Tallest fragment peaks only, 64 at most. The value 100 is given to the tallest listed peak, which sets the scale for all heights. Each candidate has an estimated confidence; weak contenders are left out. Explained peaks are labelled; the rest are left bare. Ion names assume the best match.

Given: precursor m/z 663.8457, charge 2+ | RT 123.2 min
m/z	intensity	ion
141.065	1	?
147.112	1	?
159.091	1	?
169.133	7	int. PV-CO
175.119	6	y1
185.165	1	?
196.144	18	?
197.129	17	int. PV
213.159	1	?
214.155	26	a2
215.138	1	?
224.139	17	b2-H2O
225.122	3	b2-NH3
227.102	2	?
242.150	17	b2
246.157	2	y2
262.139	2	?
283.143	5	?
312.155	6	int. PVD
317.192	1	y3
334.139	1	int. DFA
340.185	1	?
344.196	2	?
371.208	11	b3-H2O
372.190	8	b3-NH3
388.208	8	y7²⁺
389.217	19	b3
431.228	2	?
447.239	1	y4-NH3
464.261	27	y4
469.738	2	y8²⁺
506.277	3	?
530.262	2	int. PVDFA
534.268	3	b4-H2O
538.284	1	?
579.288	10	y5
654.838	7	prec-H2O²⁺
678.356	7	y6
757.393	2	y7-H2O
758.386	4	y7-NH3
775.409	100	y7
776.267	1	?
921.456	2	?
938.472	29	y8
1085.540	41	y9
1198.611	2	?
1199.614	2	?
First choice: QLFYPVDFAAR (confidence 99%)
Chemical formula: C64H91N15O16; Calculated monoisotopic mass: 1325.6768 Da; Error: +0.0 ppm; Bonds covered: 9 of 10; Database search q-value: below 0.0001; From protein: FAD-binding oxidoreductase (B9G79_04805, A0A1Z3N646); Protein positions: 125-135; Organism: Bdellovibrio bacteriovorus; Neutral mass: 1325.677 Da; Order taken from the database: Q1-L2

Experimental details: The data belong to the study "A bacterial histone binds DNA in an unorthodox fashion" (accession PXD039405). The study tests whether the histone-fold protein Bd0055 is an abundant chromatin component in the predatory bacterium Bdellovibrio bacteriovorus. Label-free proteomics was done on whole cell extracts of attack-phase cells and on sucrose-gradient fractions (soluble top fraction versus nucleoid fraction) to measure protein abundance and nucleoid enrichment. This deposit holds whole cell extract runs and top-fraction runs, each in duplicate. The sample: organism: Bdellovibrio bacteriovorus; material: cells; extract: whole cell extract; method: Q Exactive, HCD, 120 min gradient. The proteins had been digested by trypsin. Frag. method: HCD.